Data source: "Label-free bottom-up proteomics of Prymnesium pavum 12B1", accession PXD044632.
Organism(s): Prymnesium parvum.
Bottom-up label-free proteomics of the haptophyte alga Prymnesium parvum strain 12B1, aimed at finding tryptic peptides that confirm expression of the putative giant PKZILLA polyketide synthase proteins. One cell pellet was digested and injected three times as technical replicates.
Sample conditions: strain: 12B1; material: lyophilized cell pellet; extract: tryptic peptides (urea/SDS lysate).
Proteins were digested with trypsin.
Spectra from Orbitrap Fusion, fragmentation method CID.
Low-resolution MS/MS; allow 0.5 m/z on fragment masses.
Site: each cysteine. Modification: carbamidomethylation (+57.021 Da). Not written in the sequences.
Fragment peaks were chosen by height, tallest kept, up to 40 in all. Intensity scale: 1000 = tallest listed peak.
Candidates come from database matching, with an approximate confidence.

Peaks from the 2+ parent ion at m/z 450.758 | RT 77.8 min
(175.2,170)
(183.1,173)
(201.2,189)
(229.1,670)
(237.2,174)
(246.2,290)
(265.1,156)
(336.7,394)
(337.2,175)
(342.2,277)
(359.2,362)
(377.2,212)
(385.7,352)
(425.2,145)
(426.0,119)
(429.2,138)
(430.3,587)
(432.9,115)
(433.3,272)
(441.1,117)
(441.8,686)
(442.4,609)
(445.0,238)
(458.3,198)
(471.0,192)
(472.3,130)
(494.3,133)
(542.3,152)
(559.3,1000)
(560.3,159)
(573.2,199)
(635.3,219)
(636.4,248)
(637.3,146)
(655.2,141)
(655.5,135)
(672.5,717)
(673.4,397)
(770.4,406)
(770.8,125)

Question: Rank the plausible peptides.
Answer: LDIEALAR
Chance of being right: 0.99

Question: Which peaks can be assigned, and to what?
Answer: 175.2 (y1), 201.2 (a2), 229.1 (b2), 246.2 (y2), 336.7 (y6(2+)), 342.2 (b3), 359.2 (y3), 430.3 (y4), 441.8 (precursor-H2O(2+)), 542.3 (b5), 559.3 (y5), 560.3 (y5 isotope), 655.5 (b6 or y6-NH3), 672.5 (y6), 673.4 (y6 isotope)

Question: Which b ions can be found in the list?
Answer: b2, b3 and b5.

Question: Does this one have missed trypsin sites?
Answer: The peptide contains none.

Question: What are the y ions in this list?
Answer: y1, y2, y3, y4, y5 and y6.